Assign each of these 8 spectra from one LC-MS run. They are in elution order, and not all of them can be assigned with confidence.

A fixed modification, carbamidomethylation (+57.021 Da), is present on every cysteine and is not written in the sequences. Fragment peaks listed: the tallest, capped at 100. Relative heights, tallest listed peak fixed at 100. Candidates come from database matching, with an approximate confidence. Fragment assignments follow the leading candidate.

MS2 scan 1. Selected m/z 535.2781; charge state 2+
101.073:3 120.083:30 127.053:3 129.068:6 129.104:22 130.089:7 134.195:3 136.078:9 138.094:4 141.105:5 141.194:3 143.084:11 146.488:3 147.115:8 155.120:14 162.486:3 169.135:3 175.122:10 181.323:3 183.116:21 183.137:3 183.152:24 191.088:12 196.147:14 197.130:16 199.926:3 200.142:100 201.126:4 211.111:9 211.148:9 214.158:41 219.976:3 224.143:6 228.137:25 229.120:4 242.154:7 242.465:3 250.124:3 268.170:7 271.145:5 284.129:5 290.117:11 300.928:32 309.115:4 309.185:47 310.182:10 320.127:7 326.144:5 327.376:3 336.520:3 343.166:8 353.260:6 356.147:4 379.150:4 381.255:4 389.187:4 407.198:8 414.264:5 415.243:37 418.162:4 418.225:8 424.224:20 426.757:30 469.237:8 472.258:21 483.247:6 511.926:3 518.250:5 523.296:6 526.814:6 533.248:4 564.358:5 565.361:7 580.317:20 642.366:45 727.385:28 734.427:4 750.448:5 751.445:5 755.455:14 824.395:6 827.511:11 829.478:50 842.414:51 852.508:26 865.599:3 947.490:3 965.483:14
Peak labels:
147.115 → y1
310.182 → y2
424.224 → y3
523.296 → y4
580.317 → y5
727.385 → y6
842.414 → y7
228.137 → b2
343.166 → b3
129.104 → y1-H2O
130.089 → y1-NH3
407.198 → y3-NH3
211.111 → b2-NH3
200.142 → a2
271.145 → int. GVN
320.127 → int. DFG
120.083 → Imm-F
136.078 → Imm-Y
Candidate peptides:
  NIDFGVNYK | low
  NLDFGVNYK | low
Mass alone cannot separate the I and L versions.

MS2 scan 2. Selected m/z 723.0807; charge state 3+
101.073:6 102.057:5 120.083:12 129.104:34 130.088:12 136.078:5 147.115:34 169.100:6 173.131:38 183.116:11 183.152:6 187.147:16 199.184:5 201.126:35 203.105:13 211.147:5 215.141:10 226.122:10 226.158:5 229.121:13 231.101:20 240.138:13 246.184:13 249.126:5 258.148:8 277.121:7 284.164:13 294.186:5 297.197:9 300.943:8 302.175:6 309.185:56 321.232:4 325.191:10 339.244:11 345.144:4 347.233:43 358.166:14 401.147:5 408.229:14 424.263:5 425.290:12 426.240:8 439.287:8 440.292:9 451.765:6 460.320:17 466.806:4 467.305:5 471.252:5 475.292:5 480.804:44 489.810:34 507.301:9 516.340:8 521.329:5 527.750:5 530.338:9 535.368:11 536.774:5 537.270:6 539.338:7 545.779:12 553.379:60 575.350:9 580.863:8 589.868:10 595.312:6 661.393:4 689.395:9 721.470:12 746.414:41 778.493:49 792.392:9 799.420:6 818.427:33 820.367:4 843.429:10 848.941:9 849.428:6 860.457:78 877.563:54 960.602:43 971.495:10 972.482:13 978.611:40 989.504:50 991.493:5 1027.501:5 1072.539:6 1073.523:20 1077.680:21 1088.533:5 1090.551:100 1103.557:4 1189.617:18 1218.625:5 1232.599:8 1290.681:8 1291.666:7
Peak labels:
147.115 → y1
246.184 → y2
347.233 → y3
460.320 → y4
575.350 → y5
689.395 → y6
746.414 → y7
860.457 → y8
989.504 → y9
1090.551 → y10
545.779 → y10++
1189.617 → y11
595.312 → y11++
1290.681 → y12
226.158 → b2
339.244 → b3
440.292 → b4
553.379 → b5
721.470 → b7
778.493 → b8
877.563 → b9
439.287 → b9++
978.611 → b10
489.810 → b10++
1077.680 → b11
589.868 → b12++
129.104 → y1-H2O
130.088 → y1-NH3
843.429 → y8-NH3
971.495 → y9-H2O
972.482 → y9-NH3
1072.539 → y10-H2O
1073.523 → y10-NH3
536.774 → y10-H2O++
537.270 → y10-NH3++
799.420 → y16-NH3++
321.232 → b3-H2O
535.368 → b5-H2O
960.602 → b10-H2O
480.804 → b10-H2O++
530.338 → b11-H2O++
580.863 → b12-H2O++
169.100 → int. PA
173.131 → int. VT-CO
183.116 → int. VT-H2O
183.152 → int. PI-CO
187.147 → int. IT-CO
201.126 → int. VT
203.105 → int. TE-CO
211.147 → int. PI
215.141 → int. IT
226.122 → int. PAG
229.121 → int. DI
231.101 → int. TE
240.138 → int. GVT-H2O
258.148 → int. GVT
284.164 → int. TVT-H2O
302.175 → int. TVT
325.191 → int. PAGV
345.144 → int. TEN
401.147 → int. NGND
426.240 → int. PAGVT
102.057 → Imm-E
Candidate peptides:
  KPITIPAGVTVTENGNDITVK | very high

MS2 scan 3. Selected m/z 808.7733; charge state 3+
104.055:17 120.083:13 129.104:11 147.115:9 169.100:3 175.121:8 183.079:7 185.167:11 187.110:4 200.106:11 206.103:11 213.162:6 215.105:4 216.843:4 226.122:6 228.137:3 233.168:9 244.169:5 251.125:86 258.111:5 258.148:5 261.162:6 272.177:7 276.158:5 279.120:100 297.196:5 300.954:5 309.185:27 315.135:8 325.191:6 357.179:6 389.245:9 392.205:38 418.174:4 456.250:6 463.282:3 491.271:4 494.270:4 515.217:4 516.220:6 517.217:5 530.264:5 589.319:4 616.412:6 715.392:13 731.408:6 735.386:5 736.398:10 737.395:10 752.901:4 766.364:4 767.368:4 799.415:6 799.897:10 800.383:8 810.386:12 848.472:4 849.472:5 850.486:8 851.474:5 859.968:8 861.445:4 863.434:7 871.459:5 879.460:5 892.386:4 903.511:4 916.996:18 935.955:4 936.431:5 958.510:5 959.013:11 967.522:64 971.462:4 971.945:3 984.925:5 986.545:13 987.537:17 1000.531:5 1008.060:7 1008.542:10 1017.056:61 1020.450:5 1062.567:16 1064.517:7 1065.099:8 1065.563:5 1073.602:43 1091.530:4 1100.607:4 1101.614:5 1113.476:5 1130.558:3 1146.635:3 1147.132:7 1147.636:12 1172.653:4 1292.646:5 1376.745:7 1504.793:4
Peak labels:
147.115 → y1
276.158 → y2
389.245 → y3
616.412 → y5
1376.745 → y12
1504.793 → y13
752.901 → y13++
859.968 → y15++
916.996 → y16++
967.522 → y17++
1017.056 → y18++
1073.602 → y19++
1147.132 → y20++
279.120 → b2
392.205 → b3
491.271 → b4
129.104 → y1-H2O
258.148 → y2-H2O
958.510 → y17-H2O++
959.013 → y17-NH3++
1008.060 → y18-H2O++
1008.542 → y18-NH3++
251.125 → a2
463.282 → a4
185.167 → int. IV-CO
213.162 → int. IV
233.168 → int. FI-CO
261.162 → int. FI
104.055 → Imm-M
120.083 → Imm-F
1147.636 → y20++ isotope
Candidate peptides:
  MFIVTNTIQTEKDATDKVIEK | very high

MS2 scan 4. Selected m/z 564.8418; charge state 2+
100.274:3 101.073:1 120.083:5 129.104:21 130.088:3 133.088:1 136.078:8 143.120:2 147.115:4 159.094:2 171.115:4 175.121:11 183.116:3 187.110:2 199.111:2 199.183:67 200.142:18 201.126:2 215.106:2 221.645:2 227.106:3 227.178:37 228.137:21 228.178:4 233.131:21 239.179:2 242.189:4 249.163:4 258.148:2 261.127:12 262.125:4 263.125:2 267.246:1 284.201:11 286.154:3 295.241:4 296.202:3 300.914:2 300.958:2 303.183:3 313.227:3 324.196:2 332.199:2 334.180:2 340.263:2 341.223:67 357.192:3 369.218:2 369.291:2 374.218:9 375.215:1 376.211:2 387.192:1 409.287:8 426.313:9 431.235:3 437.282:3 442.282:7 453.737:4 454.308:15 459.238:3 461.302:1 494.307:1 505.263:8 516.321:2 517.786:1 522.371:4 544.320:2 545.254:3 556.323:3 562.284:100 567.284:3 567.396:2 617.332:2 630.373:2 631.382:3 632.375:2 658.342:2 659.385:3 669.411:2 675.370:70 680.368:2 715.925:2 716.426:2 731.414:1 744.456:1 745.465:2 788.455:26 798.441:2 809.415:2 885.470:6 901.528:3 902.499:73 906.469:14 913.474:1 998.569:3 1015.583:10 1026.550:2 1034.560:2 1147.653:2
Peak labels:
175.121 → y1
303.183 → y2
374.218 → y3
505.263 → y4
562.284 → y5
675.370 → y6
788.455 → y7
902.499 → y8
1015.583 → y9
227.178 → b2
341.223 → b3
454.308 → b4
567.396 → b5
286.154 → y2-NH3
357.192 → y3-NH3
545.254 → y5-NH3
658.342 → y6-NH3
885.470 → y8-NH3
324.196 → b3-NH3
437.282 → b4-NH3
199.183 → a2
313.227 → a3
426.313 → a4
556.323 → p-NH3++
143.120 → int. LG-CO
171.115 → int. LG
200.142 → int. LN-CO
228.137 → int. LN
284.201 → int. LLG
101.073 → Imm-Q
Candidate peptides:
  ILNLLGMAQR | very high

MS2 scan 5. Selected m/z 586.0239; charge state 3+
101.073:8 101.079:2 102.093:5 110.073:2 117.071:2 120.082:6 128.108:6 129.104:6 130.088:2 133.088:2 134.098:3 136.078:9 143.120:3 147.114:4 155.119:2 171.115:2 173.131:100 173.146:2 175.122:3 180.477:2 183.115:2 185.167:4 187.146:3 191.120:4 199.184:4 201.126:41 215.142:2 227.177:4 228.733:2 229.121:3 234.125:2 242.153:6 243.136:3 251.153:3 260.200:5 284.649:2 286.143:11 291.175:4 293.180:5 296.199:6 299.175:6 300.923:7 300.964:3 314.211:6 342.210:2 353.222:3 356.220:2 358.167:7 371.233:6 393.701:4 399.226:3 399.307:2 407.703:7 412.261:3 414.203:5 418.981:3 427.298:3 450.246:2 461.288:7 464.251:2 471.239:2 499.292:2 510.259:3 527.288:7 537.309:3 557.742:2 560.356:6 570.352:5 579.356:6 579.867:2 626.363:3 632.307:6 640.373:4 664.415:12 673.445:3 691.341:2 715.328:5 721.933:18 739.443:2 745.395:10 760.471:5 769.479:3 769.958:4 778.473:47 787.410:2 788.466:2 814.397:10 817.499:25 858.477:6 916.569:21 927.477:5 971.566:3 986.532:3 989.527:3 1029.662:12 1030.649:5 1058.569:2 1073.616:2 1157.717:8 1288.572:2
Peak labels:
147.114 → y1
461.288 → y4
560.356 → y5
673.445 → y6
760.471 → y7
817.499 → y8
916.569 → y9
1029.662 → y10
1157.717 → y11
579.356 → y11++
664.415 → y13++
721.933 → y14++
778.473 → y15++
201.126 → b2
314.211 → b3
129.104 → y1-H2O
130.088 → y1-NH3
570.352 → y11-H2O++
769.958 → y15-NH3++
183.115 → b2-H2O
296.199 → b3-H2O
173.131 → a2
143.120 → int. GI-CO
171.115 → int. GI
229.121 → int. LD
242.153 → int. IQ
286.143 → int. LDG
299.175 → int. GIQ
371.233 → int. LVGT
399.226 → int. LDGI
412.261 → int. GIQI
414.203 → int. DGIQ
101.073 → Imm-Q
Candidate peptides:
  TVLDGIQIVGSLVGTRK | very high

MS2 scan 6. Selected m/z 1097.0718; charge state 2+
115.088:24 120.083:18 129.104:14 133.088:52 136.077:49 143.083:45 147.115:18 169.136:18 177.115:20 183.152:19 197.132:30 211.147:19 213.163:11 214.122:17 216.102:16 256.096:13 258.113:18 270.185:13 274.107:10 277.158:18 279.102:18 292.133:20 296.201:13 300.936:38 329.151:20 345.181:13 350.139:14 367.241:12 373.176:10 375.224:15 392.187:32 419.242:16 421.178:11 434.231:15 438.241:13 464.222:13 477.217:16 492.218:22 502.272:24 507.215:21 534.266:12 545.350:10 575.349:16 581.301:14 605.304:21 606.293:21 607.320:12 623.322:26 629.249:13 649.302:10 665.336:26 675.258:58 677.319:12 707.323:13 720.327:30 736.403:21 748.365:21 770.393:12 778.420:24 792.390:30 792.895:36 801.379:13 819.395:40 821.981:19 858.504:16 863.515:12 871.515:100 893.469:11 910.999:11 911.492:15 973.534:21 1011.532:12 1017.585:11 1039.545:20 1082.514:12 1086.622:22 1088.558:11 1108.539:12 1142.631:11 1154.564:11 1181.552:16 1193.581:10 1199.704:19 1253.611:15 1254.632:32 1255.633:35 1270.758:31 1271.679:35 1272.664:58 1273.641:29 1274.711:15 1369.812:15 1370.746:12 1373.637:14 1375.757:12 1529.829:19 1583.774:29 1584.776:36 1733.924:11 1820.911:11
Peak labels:
147.115 → y1
545.350 → y4
858.504 → y7
973.534 → y8
1086.622 → y9
1199.704 → y10
1270.758 → y11
1369.812 → y12
1529.829 → y13
1733.924 → y15
910.999 → y16++
1039.545 → y19++
274.107 → b3
373.176 → b4
129.104 → y1-H2O
256.096 → b3-H2O
345.181 → a4
1088.558 → p-NH3++
120.083 → Imm-F
Candidate peptides:
  DTGVSGFCVALLDEALELRK | high

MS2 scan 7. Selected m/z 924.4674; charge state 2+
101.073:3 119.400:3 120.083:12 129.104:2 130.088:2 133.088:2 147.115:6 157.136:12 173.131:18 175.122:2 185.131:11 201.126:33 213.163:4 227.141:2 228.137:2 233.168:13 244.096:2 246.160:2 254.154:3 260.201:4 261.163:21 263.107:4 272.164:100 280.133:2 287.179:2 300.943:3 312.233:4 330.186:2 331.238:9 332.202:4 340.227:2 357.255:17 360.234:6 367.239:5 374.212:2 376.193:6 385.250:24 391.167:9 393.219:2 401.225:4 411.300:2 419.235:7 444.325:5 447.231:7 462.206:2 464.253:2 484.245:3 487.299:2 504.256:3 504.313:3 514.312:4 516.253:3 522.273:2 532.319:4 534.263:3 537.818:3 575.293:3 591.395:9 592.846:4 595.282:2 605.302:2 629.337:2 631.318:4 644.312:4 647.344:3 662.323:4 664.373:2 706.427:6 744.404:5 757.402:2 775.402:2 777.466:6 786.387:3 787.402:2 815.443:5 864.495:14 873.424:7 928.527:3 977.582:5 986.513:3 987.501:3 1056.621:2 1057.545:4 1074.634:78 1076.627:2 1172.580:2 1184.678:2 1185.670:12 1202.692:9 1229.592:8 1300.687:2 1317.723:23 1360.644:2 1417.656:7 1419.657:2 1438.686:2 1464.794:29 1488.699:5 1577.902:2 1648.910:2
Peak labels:
175.122 → y1
246.160 → y2
522.273 → y4
786.387 → y6
873.424 → y7
986.513 → y8
1057.545 → y9
1172.580 → y10
1229.592 → y11
1360.644 → y12
1417.656 → y13
1488.699 → y14
261.163 → b2
360.234 → b3
504.256 → y4-H2O
233.168 → a2
120.083 → Imm-F
Candidate peptides:
  FLVAGMGDALSTYFEAR | high

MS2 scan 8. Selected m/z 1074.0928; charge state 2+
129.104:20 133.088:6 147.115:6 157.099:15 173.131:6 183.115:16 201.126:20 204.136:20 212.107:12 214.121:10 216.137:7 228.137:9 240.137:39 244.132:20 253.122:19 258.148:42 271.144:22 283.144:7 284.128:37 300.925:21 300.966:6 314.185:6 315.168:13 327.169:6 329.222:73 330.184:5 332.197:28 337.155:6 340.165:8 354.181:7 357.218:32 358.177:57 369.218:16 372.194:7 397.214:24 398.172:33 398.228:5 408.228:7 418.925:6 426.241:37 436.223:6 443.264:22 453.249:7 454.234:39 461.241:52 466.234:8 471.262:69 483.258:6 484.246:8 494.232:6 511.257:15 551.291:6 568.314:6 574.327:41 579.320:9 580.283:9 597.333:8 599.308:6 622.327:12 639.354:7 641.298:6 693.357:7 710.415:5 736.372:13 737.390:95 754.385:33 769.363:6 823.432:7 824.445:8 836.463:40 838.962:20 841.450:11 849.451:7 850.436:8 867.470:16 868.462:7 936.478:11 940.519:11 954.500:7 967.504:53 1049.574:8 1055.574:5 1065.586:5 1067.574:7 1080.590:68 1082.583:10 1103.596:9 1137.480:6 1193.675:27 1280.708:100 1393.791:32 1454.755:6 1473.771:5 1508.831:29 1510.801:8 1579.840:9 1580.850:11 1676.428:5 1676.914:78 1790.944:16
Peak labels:
147.115 → y1
204.136 → y2
332.197 → y3
461.241 → y4
574.327 → y5
737.390 → y6
836.463 → y7
967.504 → y8
1080.590 → y9
1193.675 → y10
1280.708 → y11
1393.791 → y12
1508.831 → y13
1676.914 → y15
838.962 → y15++
1790.944 → y16
201.126 → b2
258.148 → b3
357.218 → b4
471.262 → b5
568.314 → b6
639.354 → b7
754.385 → b8
867.470 → b9
954.500 → b10
129.104 → y1-H2O
314.185 → y3-H2O
315.168 → y3-NH3
183.115 → b2-H2O
240.137 → b3-H2O
453.249 → b5-H2O
454.234 → b5-NH3
551.291 → b6-NH3
622.327 → b7-NH3
736.372 → b8-H2O
849.451 → b9-H2O
850.436 → b9-NH3
1049.574 → b11-H2O
173.131 → a2
329.222 → a4
443.264 → a5
157.099 → int. GV
212.107 → int. NP
214.121 → int. VN
244.132 → int. SGV
271.144 → int. GVN
283.144 → int. NPA
284.128 → int. PAD
358.177 → int. SGVN
397.214 → int. PADI
398.172 → int. NPAD
484.246 → int. PADIS
597.333 → int. PADISI
Candidate peptides:
  ISGVNPADISILMVYIEQGK | very high

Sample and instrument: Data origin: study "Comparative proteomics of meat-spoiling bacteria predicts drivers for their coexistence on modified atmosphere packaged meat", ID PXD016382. Recorded for this sample: material: bacterial cells; medium: meat simulation medium; time: exponential growth phase. The peptides come from proteins digested with trypsin. Precursors were fragmented using HCD; instrument: Q Exactive HF-X.